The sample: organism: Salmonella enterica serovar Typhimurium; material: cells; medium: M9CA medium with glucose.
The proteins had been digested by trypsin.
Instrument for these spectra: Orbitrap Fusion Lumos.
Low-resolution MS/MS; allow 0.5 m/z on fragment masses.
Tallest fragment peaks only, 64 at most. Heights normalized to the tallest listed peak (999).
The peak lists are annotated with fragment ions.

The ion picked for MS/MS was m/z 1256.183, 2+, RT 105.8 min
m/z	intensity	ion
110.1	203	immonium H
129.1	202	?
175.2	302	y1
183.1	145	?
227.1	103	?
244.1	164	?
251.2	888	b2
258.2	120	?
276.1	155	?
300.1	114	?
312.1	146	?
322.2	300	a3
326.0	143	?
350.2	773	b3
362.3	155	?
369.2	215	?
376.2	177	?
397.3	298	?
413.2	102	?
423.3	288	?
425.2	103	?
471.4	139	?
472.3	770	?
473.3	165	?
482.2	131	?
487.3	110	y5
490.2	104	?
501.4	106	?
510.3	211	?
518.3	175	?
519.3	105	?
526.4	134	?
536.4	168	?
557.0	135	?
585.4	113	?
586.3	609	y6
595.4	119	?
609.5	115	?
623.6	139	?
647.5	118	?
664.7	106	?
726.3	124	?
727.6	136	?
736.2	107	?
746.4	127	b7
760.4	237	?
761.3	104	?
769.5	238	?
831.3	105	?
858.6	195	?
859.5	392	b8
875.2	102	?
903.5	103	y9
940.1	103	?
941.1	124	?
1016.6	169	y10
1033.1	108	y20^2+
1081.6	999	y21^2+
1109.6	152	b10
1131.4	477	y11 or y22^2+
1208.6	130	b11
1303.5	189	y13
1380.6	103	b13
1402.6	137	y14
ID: LHVPIGEILHVGDDLTTDVAGAIR
P(correct): 99%
Other candidates: none found
Molecular formula: C111H183N31O35
Bond coverage: 13 of 23
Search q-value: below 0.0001
Order not shown by the fragments: L1-H2, I5-E7, L9-H10, G12-D13, T16-D18, A20-I23